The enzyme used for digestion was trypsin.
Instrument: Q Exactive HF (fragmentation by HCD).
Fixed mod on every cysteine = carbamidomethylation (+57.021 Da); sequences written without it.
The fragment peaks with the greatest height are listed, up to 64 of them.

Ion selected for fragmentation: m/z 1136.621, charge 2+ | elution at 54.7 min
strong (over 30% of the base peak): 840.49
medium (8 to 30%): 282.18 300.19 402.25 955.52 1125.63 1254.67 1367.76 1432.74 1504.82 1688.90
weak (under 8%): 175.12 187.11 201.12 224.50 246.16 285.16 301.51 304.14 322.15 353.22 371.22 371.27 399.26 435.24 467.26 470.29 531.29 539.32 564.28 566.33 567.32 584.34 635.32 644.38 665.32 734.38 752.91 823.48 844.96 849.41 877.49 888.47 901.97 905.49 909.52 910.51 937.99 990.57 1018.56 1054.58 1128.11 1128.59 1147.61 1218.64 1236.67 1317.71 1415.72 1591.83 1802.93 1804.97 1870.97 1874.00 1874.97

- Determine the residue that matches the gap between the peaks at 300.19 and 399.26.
  A difference of 99.07 is observed; it matches valine (V), residue mass 99.07.

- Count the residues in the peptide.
  A total of 22 residues.

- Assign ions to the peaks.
  y1 = 175.12; y2 = 246.16; y4 = 402.25; y5 = 531.29; y6 = 644.38; y8 = 840.49; y9 = 955.52; y10 = 1054.58; y11 = 1125.63; y12 = 1254.67; y13 = 1367.76; y14 = 1504.82; y14++ = 752.91; y15 = 1591.83; y16 = 1688.90; y16++ = 844.96; y17 = 1802.93; y17++ = 901.97; y18 = 1874.00; b2 = 187.11; b3 = 300.19; b4 = 399.26; b5 = 470.29; b6 = 584.34; b9 = 905.49; b10 = 1018.56; b11 = 1147.61; b12 = 1218.64; b13 = 1317.71; b14 = 1432.74; b18 = 1870.97; y8-NH3 = 823.48; y12-H2O = 1236.67; b3-H2O = 282.18; b6-H2O = 566.33; b6-NH3 = 567.32; b9-NH3 = 888.47; b14-NH3 = 1415.72; a9 = 877.49; a10 = 990.57; precursor-NH3++ = 1128.11; internal-SL = 201.12; internal-VAN = 285.16; internal-PSH-H2O = 304.14; internal-PSH = 322.15; internal-PSHL = 435.24; internal-PSHLE = 564.28; internal-PSHLEA = 635.32

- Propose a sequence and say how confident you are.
  VSLVANPSHLEAVDPVLEGVAR
ID confidence: firm

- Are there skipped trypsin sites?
  Zero.